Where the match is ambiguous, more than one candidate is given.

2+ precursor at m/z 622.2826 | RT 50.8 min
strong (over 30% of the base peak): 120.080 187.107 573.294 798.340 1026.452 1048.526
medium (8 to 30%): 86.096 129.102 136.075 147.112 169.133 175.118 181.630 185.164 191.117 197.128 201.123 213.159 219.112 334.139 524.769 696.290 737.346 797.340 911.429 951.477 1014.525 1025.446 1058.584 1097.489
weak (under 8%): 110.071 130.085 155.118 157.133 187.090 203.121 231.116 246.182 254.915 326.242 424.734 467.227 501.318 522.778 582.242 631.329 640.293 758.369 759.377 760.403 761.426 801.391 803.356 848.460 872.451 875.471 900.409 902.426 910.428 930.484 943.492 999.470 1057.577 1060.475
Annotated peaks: 175.118 = y1 +R; 467.227 = y3 +EY; 582.242 = y4 +D; 696.290 = y5 +N; 797.340 = y6 +T; 910.428 = y7 +L; 1025.446 = y8 +D; 219.112 = b2 +FA; 334.139 = b3 +D; 191.117 = a2; 86.096 = imm. L/I; 120.080 = imm. F; 136.075 = imm. Y
Proposed sequence: FADLTNDEYR
Est. probability: 99%
Other possibilities: none found
Formula: C54H78N14O20; Calculated monoisotopic mass: 1242.5517 Da; Precursor mass error: -0.8 ppm; Matched intensity: 24%; Backbone bonds with an ion: 7 of 9; Precursor neutral mass: 1242.551 Da

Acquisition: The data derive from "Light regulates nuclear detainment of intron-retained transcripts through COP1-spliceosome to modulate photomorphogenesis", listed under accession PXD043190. Taxonomy: Arabidopsis thaliana. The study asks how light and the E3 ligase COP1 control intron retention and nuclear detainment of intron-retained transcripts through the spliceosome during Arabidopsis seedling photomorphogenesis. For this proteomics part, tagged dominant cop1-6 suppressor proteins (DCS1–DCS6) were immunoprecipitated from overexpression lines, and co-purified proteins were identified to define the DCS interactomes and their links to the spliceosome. For digestion, trypsin was used. Data were collected with HCD fragmentation on Orbitrap Fusion.